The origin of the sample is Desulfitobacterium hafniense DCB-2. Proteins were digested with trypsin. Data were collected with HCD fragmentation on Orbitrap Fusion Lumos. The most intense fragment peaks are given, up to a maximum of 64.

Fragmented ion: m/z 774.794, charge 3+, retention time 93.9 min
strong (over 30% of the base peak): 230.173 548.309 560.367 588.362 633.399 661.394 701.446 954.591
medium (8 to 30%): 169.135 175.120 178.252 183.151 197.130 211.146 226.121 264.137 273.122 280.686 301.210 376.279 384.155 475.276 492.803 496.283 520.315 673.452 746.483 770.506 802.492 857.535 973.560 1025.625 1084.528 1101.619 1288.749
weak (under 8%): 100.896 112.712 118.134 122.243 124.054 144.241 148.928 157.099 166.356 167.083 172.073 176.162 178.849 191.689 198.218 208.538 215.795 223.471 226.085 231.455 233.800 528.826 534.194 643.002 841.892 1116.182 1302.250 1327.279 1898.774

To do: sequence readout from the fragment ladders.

The uncharged mass of the precursor at m/z 774.794 (3+) is 2321.360 Da.

Series: y; read from: C-terminus; start: water plus a proton (19.018):
y1 376.279: +357.261 = K(+229.16)
y3 560.367: +184.088 = perhaps P + S (order unknown)
y4 673.452: +113.085 = L/I
y5 770.506: +97.054 = P
y6 857.535: +87.029 = S
y7 954.591: +97.056 = P
y8 1025.625: +71.034 = A
Last y ion to MH+: 1296.74 = a gap (residues unknown)

b ions, from the N-terminus, starting at a proton (1.007):
b1 301.210: +300.203 = A with the terminal +229.16
b3 475.276: +174.066 = a gap consistent with S + S
b4 588.362: +113.086 = L/I
b5 701.446: +113.084 = L/I
b6 802.492: +101.046 = T
b8 973.560: +171.068 = perhaps G + N (order unknown)
b9 1101.619: +128.059 = Q

The complement of y 1025.625 lies 196.13 from b 1101.619: perhaps P + V (order unknown)

Putting the steps together: [+229.1629]-A[174.066 Da]LLT[171.068 Da]Q[196.13 Da]APSPL[184.088 Da]K[+229.1629]. This is not a full sequence. L stands for leucine or isoleucine, which have the same mass.

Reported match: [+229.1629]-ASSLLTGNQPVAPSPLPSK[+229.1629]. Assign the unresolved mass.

SS weighs 174.064, for the gap of 174.066.
GN weighs 171.064, for the gap of 171.068.
PV weighs 196.121, for the gap of 196.13.
PS weighs 184.085, for the gap of 184.088.
Total: 2321.336 Da calculated, 2321.360 Da from the precursor.

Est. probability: 99%
Annotation:
m/z 376.279: y1 +K[+229.1629]
m/z 560.367: y3 +PS
m/z 280.686: y3^2
m/z 673.452: y4 +L
m/z 770.506: y5 +P
m/z 857.535: y6 +S
m/z 954.591: y7 +P
m/z 1025.625: y8 +A
m/z 301.210: b1 +[+229.1629]-A
m/z 475.276: b3 +SS
m/z 588.362: b4 +L
m/z 701.446: b5 +L
m/z 802.492: b6 +T
m/z 973.560: b8 +GN
m/z 1101.619: b9 +Q
m/z 273.122: internal-TGN
m/z 230.173: cleaved tag